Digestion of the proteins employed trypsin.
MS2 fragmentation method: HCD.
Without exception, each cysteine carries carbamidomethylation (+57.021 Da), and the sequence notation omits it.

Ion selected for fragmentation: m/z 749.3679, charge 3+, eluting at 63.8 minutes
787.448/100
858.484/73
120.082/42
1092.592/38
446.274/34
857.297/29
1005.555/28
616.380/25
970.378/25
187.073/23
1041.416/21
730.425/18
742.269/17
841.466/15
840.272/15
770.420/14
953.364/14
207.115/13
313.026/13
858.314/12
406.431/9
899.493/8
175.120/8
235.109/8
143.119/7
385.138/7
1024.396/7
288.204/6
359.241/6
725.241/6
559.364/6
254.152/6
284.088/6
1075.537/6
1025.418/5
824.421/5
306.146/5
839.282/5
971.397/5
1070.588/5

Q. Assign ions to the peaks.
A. 120.082 Imm-F, 175.120 y1, 187.073 int GE, 207.115 int SF-CO, 235.109 int SF, 288.204 y2, 306.146 int SFA, 359.241 y3, 385.138 b4, 446.274 y4, 559.364 y5, 616.380 y6, 725.241 b7-NH3, 730.425 y7, 742.269 b7, 770.420 y8-NH3, 787.448 y8, 839.282 b8-H2O, 840.272 b8-NH3, 857.297 b8, 858.484 y9, 970.378 b9, 1005.555 y10, 1024.396 b10-NH3, 1041.416 b10, 1092.592 y11

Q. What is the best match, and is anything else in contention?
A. [-17.0265]-QSGEDNQDLAISFAGNGLSALR
Confidence: secure
Other candidates: -

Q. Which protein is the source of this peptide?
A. Defensin alpha 5 (DEFA5, Q01523), residues 34 to 55.

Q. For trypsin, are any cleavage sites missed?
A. No site was missed.

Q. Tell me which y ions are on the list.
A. y1, y2, y3, y4, y5, y6, y7, y8, y9, y10 and y11.

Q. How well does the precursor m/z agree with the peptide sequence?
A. Theoretical m/z = 749.3610, thus error = +9.2 ppm.